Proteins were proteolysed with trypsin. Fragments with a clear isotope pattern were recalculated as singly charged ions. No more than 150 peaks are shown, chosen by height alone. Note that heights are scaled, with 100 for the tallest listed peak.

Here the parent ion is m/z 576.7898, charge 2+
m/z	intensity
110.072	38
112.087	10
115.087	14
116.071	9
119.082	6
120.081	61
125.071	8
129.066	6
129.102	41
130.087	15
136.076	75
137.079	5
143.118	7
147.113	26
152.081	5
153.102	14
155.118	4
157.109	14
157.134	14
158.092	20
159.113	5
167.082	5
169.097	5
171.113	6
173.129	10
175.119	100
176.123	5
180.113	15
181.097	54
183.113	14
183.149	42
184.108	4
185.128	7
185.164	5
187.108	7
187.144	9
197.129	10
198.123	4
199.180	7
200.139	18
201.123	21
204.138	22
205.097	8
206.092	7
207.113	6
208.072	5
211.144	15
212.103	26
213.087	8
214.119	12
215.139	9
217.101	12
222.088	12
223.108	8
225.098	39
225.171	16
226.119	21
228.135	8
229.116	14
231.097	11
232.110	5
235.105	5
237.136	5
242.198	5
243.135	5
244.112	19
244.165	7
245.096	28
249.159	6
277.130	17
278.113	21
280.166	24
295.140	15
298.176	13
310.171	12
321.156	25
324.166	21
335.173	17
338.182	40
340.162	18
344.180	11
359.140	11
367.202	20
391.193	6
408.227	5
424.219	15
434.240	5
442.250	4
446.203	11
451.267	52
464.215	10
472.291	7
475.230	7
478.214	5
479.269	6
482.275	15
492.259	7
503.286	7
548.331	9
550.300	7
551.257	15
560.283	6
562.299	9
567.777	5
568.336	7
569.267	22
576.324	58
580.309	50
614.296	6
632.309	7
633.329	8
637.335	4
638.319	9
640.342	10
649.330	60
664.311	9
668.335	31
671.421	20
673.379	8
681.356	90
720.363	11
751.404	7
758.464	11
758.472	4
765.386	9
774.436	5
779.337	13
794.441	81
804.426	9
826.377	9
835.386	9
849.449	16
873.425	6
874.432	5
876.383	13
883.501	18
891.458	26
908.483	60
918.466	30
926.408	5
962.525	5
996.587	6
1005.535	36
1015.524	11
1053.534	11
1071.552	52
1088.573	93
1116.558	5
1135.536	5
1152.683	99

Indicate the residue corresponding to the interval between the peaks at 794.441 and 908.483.
Taking the difference yields 114.042, in agreement with asparagine (N), residue mass 114.043.

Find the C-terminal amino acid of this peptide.
R, arginine.

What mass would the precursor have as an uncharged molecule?
1151.565 Da, where the mass equals 2 times (m/z − 1.00728).

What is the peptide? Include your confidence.
1) M[Oxidation]PNLTEIYR 99%

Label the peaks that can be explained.
175.12 → y1+
338.18 → y2+
451.27 → y3+
580.31 → y4+
681.36 → y5+
794.44 → y6+
908.48 → y7+
1005.54 → y8+
245.10 → b2+
359.14 → b3+
157.11 → y1-H2O+
158.09 → y1-NH3+
321.16 → y2-NH3+
434.24 → y3-NH3+
562.30 → y4-H2O+
891.46 → y7-NH3+
181.10 → b2-CH4SO+
295.14 → b3-CH4SO+
408.23 → b4-CH4SO+
638.32 → b6-CH4SO+
751.40 → b7-CH4SO+
217.10 → a2+
344.18 → internal LTE
112.09 → immonium R-NH3
136.08 → immonium Y
137.08 → immonium Y 13C
176.12 → y1+ 13C

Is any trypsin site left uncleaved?
None present.

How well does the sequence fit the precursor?
The error is +0.5 ppm, given a calculated m/z of 576.7895.

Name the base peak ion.
mz=175.119; ion=y1+; description=the last residue (R), charge 1+